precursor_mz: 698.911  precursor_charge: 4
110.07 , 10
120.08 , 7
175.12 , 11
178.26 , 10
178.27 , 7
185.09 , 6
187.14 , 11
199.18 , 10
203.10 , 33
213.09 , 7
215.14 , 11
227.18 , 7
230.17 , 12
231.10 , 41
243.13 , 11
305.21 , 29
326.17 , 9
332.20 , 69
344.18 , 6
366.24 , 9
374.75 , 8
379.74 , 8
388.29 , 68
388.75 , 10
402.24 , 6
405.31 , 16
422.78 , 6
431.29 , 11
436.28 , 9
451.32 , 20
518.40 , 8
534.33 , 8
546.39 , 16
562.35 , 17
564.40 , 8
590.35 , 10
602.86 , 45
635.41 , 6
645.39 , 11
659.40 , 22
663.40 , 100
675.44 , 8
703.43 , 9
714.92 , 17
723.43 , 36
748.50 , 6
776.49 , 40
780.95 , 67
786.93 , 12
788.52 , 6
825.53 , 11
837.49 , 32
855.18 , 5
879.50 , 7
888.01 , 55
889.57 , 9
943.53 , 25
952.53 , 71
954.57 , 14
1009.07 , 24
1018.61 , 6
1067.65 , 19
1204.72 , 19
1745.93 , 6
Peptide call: TEK(tmtpro)LLETIDQLHLEFAK(tmtpro)R
Confidence: confident, 99%
Modifications: a TMTpro tag on K3 and a TMTpro tag on K17
Bonds covered: 14 of 17
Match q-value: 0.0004
Source protein: Alpha-actinin-2 (Actn2, Q9JI91)
Protein positions: 507-524
Precursor neutral mass: 2791.615 Da
Stretches of unproven order: T1-E2, F15-K17
Marked peaks:
110.07 , 10 imm(H)
120.08 , 7 imm(F)
175.12 , 11 y1
178.26 , 10 unassigned
178.27 , 7 unassigned
185.09 , 6 unassigned
187.14 , 11 internal TI-CO
199.18 , 10 internal LL-CO
203.10 , 33 a2
213.09 , 7 b2-H2O
215.14 , 11 internal TI
227.18 , 7 internal LL
230.17 , 12 unassigned
231.10 , 41 b2
243.13 , 11 internal LE
305.21 , 29 cleaved tag
326.17 , 9 internal LET-H2O
332.20 , 69 b3++
344.18 , 6 internal LET
366.24 , 9 unassigned
374.75 , 8 unassigned
379.74 , 8 b4-H2O++
388.29 , 68 unassigned
388.75 , 10 b4++
402.24 , 6 y7+++
405.31 , 16 unassigned
422.78 , 6 unassigned
431.29 , 11 unassigned
436.28 , 9 b5-H2O++
451.32 , 20 unassigned
518.40 , 8 internal K(tmtpro)L-CO
534.33 , 8 y6++
546.39 , 16 internal K(tmtpro)L
562.35 , 17 internal EK(tmtpro)
564.40 , 8 unassigned
590.35 , 10 unassigned
602.86 , 45 y7++
635.41 , 6 a3
645.39 , 11 b3-H2O
659.40 , 22 y8++
663.40 , 100 b3
675.44 , 8 internal EK(tmtpro)L
703.43 , 9 unassigned
714.92 , 17 y9-NH3++
723.43 , 36 y9++
748.50 , 6 unassigned
776.49 , 40 b4
780.95 , 67 y10++
786.93 , 12 unassigned
788.52 , 6 internal EK(tmtpro)LL
825.53 , 11 y4
837.49 , 32 y11++
855.18 , 5 unassigned
879.50 , 7 y12-NH3++
888.01 , 55 y12++
889.57 , 9 b5
943.53 , 25 y13-H2O++
952.53 , 71 y13++
954.57 , 14 y5
1009.07 , 24 y14++
1018.61 , 6 b6
1067.65 , 19 y6
1204.72 , 19 y7
1745.93 , 6 unassigned

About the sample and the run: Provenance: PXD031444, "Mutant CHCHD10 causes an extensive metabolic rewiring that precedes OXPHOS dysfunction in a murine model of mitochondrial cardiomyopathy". The sample was prepared from Mus musculus. Conditions of this sample: material: heart. Protease used: trypsin. Fragmentation: HCD; instrument: Orbitrap Fusion Lumos.